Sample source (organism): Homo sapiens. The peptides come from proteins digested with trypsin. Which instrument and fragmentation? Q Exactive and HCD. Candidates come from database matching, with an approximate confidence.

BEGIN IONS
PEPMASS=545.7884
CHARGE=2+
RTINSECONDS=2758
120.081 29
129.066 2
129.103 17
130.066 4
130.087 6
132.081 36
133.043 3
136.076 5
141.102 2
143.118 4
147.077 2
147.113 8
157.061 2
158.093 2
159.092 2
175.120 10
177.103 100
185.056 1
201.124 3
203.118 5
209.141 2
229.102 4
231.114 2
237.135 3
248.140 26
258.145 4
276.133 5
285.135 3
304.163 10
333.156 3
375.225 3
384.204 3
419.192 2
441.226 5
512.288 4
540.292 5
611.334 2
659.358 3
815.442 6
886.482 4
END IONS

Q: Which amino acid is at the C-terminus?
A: Lysine (K)

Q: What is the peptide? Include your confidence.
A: [+57.0215]-FAGVFHVEK (90%)

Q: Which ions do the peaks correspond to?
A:
- 120.08: imm F
- 129.07: int AG
- 129.10: y1-H2O+
- 130.09: y1-NH3+
- 147.11: y1+
- 177.10: a1+
- 209.14: int HV-CO
- 237.14: int HV
- 248.14: a2+
- 258.15: y2-H2O+
- 276.13: b2+
- 285.14: int FH
- 333.16: b3+
- 375.23: y3+
- 384.20: int VFH
- 441.23: int GVFH
- 512.29: y4+
- 659.36: y5+
- 815.44: y7+
- 886.48: y8+